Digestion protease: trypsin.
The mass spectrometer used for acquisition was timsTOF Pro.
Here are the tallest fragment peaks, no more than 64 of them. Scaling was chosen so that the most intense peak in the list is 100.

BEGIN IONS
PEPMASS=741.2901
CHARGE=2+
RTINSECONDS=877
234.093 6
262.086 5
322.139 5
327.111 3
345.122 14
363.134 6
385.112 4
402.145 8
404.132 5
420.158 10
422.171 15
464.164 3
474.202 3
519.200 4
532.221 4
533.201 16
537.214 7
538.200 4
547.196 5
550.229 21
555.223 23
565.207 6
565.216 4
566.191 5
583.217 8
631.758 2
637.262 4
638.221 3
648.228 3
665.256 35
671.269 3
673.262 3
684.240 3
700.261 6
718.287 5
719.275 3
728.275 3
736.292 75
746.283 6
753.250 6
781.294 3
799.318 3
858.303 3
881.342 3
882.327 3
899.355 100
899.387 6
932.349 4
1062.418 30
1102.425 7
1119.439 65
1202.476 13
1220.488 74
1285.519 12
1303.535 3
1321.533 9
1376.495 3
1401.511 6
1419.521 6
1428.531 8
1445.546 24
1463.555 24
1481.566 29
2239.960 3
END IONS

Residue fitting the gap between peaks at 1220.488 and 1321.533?
gap=101.045; residue=threonine (T); residue mass=101.048

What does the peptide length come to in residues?
Number of residues: 12.

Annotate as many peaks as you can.
- a2, 234.093
- b2, 262.086
- int TGY, 322.139
- b3-H2O, 345.122
- b3, 363.134
- b4-H2O, 402.145
- b4, 420.158
- y3, 422.171
- y4-H2O, 532.221
- y4-NH3, 533.201
- y4, 550.229
- a5, 555.223
- b5-H2O, 565.207
- b5, 583.217
- y5-NH3, 648.228
- y5, 665.256
- y6-H2O, 718.287
- b6-H2O, 728.275
- y6, 736.292
- b6, 746.283
- y7-H2O, 881.342
- y7-NH3, 882.327
- y7, 899.355
- b8, 932.349
- y8, 1062.418
- y9, 1119.439
- y10-H2O, 1202.476
- y10, 1220.488
- y11-H2O, 1303.535
- y11, 1321.533
- prec, 1481.566

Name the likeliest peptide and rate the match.
- C[+57.0215]TTGYYADQC[+57.0215]DK	near certain

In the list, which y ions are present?
y3, y4, y5, y6, y7, y8, y9, y10 and y11.

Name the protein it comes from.
Zona pellucida glycoprotein d (zpd, A0A8C9Y5N5, Sander lucioperca), residues 49 to 60.

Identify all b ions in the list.
b2, b3, b4, b5, b6 and b8.